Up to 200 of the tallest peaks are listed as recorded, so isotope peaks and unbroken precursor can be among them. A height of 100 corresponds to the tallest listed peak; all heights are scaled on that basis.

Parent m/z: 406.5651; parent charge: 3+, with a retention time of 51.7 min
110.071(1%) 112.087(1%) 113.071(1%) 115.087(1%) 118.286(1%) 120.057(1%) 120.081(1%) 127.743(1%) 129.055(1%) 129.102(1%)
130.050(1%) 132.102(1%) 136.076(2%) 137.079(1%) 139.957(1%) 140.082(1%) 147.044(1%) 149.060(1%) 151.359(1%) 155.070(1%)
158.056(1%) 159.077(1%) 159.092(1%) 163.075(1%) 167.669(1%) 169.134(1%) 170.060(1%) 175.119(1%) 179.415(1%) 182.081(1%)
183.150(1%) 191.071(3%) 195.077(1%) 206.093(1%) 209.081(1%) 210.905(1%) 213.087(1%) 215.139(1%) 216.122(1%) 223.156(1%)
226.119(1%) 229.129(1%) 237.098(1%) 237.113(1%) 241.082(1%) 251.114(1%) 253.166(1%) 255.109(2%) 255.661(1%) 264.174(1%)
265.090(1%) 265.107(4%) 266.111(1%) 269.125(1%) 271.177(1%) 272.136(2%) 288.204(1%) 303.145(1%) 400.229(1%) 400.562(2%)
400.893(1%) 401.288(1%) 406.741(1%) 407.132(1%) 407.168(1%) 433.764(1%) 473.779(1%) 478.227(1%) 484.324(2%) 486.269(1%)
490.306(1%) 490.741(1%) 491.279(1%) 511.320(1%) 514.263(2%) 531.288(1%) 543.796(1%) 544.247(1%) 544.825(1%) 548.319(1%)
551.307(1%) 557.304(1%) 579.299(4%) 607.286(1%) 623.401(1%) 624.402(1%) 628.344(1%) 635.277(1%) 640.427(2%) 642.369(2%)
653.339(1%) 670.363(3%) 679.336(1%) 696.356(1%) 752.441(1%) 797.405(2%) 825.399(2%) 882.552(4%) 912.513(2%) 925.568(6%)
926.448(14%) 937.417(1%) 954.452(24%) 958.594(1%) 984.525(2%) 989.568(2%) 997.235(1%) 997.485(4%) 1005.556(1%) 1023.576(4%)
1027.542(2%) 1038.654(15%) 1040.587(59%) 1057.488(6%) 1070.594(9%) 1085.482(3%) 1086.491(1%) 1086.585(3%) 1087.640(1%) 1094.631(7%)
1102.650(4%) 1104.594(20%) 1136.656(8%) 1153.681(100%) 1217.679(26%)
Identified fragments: 112.09: immonium R-NH3, 132.10: y(1), 255.11: b(2)-NH3, 271.18: y(2)-NH3, 272.14: b(2), 288.20: y(2), 400.56: p-H2O 3+, 400.89: p-H2O 3+ 13C, 401.29: y(3), 473.78: y(7) 2+, 484.32: y(4)-CH4SO, 486.27: a(4), 514.26: b(4), 543.80: b(8) 2+, 548.32: y(4), 640.43: y(5)-CH4SO, 642.37: a(5), 653.34: b(5)-NH3, 670.36: b(5), 882.55: y(7)-CH4SO, 1038.65: y(8)-CH4SO, 1086.59: b(8), 1102.65: y(8), 1217.68: p
Candidates: {"DRIERM[Oxidation]LRL": 0.90}
Modified residues: oxidation on M6; Molecular formula: C50H92N18O15S; Monoisotopic mass: 1216.6710 Da; Mass error: +2.0 ppm; Share of listed intensity explained: 20%; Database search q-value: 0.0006; From protein: Endoplasmin (HSP90B1, P14625); Location: 737-745; Taxon: Homo sapiens; Order not shown by the fragments: I3-E4

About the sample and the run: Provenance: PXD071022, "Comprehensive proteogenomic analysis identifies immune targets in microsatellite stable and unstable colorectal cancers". Source organism: Homo sapiens. Conditions of this sample: material: primary tumor tissue (colon); clinical group: colorectal adenocarcinoma; extract: HLA class I peptides (W6/32 immunoprecipitation). Enzyme field: none; sample not digested. Note that the instrument was Orbitrap Ascend.